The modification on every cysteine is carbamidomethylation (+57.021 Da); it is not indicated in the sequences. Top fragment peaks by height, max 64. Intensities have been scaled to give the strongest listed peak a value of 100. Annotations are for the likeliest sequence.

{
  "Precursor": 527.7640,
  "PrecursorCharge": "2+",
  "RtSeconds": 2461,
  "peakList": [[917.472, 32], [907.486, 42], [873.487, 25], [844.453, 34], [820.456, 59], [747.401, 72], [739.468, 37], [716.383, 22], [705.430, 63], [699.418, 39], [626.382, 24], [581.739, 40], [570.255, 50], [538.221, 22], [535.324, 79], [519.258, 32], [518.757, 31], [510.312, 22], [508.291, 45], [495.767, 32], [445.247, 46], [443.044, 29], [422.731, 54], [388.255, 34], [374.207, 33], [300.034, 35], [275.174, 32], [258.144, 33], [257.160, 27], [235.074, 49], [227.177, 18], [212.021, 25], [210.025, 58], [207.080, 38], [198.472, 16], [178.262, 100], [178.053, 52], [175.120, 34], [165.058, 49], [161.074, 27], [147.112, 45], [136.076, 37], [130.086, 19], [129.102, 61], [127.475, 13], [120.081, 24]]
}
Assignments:
147.112 y(1) +K
275.174 y(2) +Q
388.255 y(3) +L
535.324 y(4) +F
705.430 y(6) +GL
820.456 y(7) +D
907.486 y(8) +S
235.074 b(2) +M[Oxidation]S
129.102 y(1)-H2O
130.086 y(1)-NH3
257.160 y(2)-H2O
258.144 y(2)-NH3
445.247 y(8)-H2O^2
207.080 a(2)
495.767 p-CH4SO^2
518.757 p-H2O^2
519.258 p-NH3^2
120.081 F immonium
Matches: {"M[Oxidation]SDGLFLQK": "99%"}
Molecular formula: C46H75N11O15S; Calculated monoisotopic mass: 1053.5165 Da; Precursor error: -2.9 ppm; Intensity explained: 42%; Cleavages seen: 7 of 8; From protein: Isocitrate dehydrogenase [NAD] subunit alpha, mitochondrial (Idh3a, Q9D6R2); Residues: 206-214; Protein's organism: Mus musculus; Residues the ladder does not order: G4-L5

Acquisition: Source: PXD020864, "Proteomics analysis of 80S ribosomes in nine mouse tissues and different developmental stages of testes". The sample derives from Mus musculus. The study profiles the protein composition of 80S monosomes purified from nine adult mouse tissues to look for tissue-specific ribosome heterogeneity. It also profiles testes at 1, 2, 3 and 4 weeks after birth to follow ribosome composition during testis development. 80S monosomes isolated; proteins extracted in urea buffer, trypsin digested, desalted on tC18 Sep-Pak; nanoLC (Easy-nLC 1200, PepMap C18 trap and 25 cm analytical column) coupled to Orbitrap Fusion Lumos. Protein cleavage by trypsin. Instrument = Orbitrap Fusion Lumos; fragmentation = HCD.